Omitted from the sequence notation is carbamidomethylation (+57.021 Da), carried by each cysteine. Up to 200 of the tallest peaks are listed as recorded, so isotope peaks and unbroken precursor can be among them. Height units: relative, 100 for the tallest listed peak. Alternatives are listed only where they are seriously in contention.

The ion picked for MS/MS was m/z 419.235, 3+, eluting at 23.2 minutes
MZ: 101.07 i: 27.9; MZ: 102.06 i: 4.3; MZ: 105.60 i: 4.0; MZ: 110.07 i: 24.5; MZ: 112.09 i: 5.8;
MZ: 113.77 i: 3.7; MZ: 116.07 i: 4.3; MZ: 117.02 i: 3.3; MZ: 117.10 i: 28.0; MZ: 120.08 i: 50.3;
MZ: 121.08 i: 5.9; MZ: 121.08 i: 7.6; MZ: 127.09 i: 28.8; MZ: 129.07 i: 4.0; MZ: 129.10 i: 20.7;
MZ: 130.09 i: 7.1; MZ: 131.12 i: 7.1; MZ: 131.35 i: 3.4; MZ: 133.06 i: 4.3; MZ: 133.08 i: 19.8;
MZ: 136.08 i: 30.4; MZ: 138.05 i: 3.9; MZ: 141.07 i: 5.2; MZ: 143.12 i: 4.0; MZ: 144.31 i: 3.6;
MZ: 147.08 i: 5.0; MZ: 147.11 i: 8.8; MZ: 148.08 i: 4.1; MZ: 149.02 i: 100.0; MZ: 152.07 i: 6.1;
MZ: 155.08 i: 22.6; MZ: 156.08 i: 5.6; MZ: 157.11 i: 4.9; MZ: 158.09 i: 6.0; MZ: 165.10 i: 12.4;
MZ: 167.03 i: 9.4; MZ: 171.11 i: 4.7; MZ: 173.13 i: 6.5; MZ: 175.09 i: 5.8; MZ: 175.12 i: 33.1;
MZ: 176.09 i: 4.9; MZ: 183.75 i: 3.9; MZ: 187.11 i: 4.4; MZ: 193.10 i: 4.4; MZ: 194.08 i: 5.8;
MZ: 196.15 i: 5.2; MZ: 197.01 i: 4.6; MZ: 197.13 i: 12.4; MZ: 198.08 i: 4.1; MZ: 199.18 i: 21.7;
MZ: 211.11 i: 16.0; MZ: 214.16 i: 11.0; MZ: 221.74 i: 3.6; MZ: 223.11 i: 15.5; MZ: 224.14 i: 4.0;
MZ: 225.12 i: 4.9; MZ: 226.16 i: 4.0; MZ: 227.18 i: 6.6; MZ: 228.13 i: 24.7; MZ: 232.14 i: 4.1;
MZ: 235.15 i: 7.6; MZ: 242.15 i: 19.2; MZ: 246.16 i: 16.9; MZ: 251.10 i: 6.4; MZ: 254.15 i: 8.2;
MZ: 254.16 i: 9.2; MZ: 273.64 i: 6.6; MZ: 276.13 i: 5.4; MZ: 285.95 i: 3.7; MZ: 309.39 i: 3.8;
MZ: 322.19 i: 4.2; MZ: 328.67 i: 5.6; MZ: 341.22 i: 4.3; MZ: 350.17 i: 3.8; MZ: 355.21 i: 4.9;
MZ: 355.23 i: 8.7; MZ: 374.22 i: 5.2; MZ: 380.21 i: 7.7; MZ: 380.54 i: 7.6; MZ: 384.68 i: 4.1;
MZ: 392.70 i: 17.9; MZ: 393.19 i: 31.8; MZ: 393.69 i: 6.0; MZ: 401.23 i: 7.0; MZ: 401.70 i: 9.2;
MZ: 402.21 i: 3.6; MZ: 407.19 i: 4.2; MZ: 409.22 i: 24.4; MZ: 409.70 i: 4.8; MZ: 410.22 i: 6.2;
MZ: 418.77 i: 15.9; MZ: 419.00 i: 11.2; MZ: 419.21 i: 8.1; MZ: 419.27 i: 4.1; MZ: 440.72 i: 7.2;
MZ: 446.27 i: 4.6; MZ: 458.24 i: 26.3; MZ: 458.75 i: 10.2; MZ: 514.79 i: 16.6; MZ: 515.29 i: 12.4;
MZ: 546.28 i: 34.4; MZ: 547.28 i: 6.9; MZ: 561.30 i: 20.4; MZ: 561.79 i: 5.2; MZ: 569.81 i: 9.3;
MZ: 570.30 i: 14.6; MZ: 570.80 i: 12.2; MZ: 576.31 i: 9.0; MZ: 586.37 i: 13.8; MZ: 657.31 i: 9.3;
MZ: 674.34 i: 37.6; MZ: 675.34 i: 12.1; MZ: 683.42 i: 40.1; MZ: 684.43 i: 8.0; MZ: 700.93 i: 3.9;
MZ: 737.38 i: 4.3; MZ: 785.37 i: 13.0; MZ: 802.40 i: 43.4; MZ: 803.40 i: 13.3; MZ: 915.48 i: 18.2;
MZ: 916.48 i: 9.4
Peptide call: VQLLQQHYAR, secure, 99%
PTMs: none | Molecular formula: C56H90N18O15 | Matched intensity: 40% | Bond coverage: 8 of 9 | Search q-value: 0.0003
Ions assigned:
mz,ion
802.40,y_6
674.34,y_5
546.28,y_4
175.12,y_1
393.19,y_6-NH3 2+
136.08,imm. Y
101.07,imm. Q
458.24,y_7 2+
228.13,b_2
110.07,imm. H
409.22,y_3
915.48,y_7
246.16,y_2
514.79,y_8 2+
211.11,b_2-NH3
570.30,y_9-NH3 2+
803.40,y_6 M+1
785.37,y_6-NH3
515.29,y_8 2+ M+1
570.80,y_9-NH3 2+ M+1
675.34,y_5 M+1
458.75,y_7 2+ M+1
657.31,y_5-NH3
401.70,y_6 2+
355.23,internal QLL
547.28,y_4 M+1
273.64,y_4 2+
410.22,y_3 M+1
393.69,y_6-NH3 2+ M+1
158.09,y_1-NH3
112.09,imm. R-NH3
157.11,y_1-H2O
341.22,b_3

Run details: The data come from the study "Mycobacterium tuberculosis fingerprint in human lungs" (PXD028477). Organisms in this study: Homo sapiens and Mycobacterium tuberculosis H37Rv. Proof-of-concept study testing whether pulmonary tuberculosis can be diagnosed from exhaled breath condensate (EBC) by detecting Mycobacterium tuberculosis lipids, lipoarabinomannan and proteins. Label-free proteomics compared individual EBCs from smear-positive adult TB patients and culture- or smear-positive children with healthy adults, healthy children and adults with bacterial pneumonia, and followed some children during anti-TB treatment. Sample details: material: exhaled breath condensate; extract: total protein, trypsin digest. enzyme=trypsin. Measurements were performed with Q Exactive HF-X as the instrument.